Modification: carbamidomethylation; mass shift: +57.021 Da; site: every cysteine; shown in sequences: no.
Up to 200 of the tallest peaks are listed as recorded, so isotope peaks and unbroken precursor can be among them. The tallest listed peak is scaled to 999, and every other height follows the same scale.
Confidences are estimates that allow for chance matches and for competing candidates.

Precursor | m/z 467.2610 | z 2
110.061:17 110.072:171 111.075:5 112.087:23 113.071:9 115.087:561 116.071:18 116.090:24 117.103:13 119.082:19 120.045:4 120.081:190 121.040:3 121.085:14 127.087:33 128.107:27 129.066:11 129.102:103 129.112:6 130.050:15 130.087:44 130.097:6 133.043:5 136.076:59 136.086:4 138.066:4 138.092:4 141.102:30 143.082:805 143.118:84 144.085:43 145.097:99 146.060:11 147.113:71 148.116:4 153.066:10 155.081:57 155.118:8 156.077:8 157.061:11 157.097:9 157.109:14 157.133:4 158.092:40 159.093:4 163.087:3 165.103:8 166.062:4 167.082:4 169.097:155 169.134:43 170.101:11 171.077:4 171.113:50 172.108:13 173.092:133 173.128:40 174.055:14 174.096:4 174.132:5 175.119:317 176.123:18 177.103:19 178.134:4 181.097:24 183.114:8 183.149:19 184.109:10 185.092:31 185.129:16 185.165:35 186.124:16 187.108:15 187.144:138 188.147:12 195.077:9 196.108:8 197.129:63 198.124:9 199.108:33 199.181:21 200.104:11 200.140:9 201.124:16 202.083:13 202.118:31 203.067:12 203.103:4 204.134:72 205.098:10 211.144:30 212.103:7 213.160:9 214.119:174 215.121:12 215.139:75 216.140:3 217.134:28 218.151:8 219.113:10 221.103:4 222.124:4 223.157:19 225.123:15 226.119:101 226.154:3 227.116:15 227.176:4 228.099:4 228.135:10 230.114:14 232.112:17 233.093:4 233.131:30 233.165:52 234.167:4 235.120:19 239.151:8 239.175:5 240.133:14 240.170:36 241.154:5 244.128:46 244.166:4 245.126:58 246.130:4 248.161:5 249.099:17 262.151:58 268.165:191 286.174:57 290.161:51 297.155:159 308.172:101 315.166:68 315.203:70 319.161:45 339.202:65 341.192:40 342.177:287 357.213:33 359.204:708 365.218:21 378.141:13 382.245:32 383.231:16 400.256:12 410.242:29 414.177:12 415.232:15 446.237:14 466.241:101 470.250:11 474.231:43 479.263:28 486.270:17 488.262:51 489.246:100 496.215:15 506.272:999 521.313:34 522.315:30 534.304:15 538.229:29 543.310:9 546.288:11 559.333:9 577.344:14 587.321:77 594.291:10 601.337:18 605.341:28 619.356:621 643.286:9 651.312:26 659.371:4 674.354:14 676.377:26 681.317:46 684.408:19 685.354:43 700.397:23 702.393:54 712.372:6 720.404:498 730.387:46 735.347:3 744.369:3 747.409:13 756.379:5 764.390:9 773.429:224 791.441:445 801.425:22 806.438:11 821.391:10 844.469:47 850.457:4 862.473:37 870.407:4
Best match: AAATLFPSR, very strong, 99%
Mods: none
Mass error: -0.6 ppm
Intensity explained: 70%
Bond coverage: 8 of 8
Precursor neutral mass: 932.507 Da
Residues the ladder does not order: none
Peaks accounted for:
mz,ion
112.087,imm R-NH3
115.087,a_2
116.090,a_2 13C
120.081,imm F
121.085,imm F 13C
129.112,imm R
143.082,b_2
144.085,b_2 13C
145.097,int(AT-CO)
155.081,int(AT-H2O)
157.097,int(PS-CO)
157.109,y_1-H2O
158.092,y_1-NH3
167.082,int(PS-H2O)
173.092,int(AT)
174.096,int(AT) 13C
175.119,y_1
176.123,y_1 13C
185.092,int(PS)
186.124,a_3
187.144,int(TL-CO)
188.147,int(TL-CO) 13C
196.108,b_3-H2O
197.129,int(TL-H2O)
214.119,b_3
215.121,b_3 13C
215.139,int(TL)
216.140,int(TL) 13C
226.119,int(AAT-H2O)
244.128,int(AAT)
245.126,y_2-NH3
246.130,y_2-NH3 13C
262.151,y_2
268.165,int(ATL-H2O)
286.174,int(ATL)
297.155,b_4-H2O
315.166,b_4
341.192,y_3-H2O
342.177,y_3-NH3
357.213,int(AATL)
359.204,y_3
410.242,b_5-H2O
488.262,y_4-H2O
489.246,y_4-NH3
506.272,y_4
619.356,y_5
702.393,y_6-H2O
720.404,y_6
773.429,y_7-H2O
791.441,y_7
844.469,y_8-H2O
862.473,y_8

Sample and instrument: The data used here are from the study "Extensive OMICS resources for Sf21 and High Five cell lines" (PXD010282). The study's record names Spodoptera frugiperda and Trichoplusia ni. Digestion: trypsin. Fragments with a clear isotope pattern were recalculated as singly charged ions.